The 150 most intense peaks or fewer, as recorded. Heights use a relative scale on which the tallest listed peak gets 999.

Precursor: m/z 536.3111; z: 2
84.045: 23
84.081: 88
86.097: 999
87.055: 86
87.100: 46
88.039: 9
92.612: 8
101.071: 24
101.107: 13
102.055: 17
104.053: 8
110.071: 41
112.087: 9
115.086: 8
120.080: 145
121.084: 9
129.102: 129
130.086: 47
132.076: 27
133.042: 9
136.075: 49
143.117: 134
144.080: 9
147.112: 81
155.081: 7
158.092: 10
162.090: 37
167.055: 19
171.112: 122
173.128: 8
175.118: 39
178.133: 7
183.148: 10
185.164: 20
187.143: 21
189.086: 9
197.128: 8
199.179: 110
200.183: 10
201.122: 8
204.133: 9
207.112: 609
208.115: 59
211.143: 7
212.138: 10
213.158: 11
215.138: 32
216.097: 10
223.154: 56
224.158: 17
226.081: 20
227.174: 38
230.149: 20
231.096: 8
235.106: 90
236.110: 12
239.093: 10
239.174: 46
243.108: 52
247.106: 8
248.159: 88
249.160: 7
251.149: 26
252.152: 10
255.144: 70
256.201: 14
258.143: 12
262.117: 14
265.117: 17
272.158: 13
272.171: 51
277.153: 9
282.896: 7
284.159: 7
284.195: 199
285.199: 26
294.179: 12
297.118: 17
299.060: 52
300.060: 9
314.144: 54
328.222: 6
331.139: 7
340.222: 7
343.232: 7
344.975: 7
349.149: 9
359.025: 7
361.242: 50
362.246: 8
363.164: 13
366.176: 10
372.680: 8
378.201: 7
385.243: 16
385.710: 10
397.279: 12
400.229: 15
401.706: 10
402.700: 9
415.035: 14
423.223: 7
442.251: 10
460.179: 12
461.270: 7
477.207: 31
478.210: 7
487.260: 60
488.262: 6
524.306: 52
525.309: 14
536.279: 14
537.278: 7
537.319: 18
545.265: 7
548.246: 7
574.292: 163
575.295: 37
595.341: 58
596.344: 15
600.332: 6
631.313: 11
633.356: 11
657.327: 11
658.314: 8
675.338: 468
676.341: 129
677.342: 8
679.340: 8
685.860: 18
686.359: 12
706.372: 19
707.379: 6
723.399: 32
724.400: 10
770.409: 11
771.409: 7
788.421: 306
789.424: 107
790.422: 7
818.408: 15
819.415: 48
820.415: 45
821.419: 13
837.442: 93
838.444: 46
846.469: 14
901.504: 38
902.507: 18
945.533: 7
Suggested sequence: GLIITSSQPR [99%]
Formula: C46H82N14O15
Calculated monoisotopic mass: 1070.6084 Da
Intensity explained: 52%
Bond coverage: 8 of 9
Protein match: Enoyl-CoA delta isomerase 1, mitochondrial (ECI1, A0A671XLA6)
Protein positions: 94-103
Measured neutral mass: 1070.608 Da
Annotation: 84.05 = immonium Q-NH3; 86.10 = immonium L/I; 87.10 = immonium L/I 13C; 101.07 = immonium Q; 112.09 = immonium R-NH3; 143.12 = a2; 158.09 = y1-NH3; 171.11 = b2; 175.12 = y1; 187.14 = int IT-CO; 189.09 = int TS; 197.13 = int IT-H2O; 199.18 = int LI-CO; 200.18 = int LI-CO 13C; 215.14 = int IT; 216.10 = int SQ; 227.17 = int LI; 255.14 = y2-NH3; 256.20 = a3; 272.17 = y2; 284.20 = b3; 285.20 = b3 13C; 328.22 = int IIT; 385.71 = y7-H2O++; 397.28 = b4; 400.23 = y3; 442.25 = y8-H2O++; 487.26 = y4; 488.26 = y4 13C; 574.29 = y5; 575.30 = y5 13C; 657.33 = y6-H2O; 658.31 = y6-NH3; 675.34 = y6; 676.34 = y6 13C; 677.34 = y6 13C2; 770.41 = y7-H2O; 771.41 = y7-H2O 13C; 788.42 = y7; 789.42 = y7 13C; 790.42 = y7 13C2; 901.50 = y8; 902.51 = y8 13C

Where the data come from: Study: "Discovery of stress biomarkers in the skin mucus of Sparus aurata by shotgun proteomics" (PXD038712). The sample material stems from Sparus aurata. Sample conditions: material: skin mucus; treatment: hypoxia. The digest was prepared with trypsin. The instrument in this experiment was Q Exactive.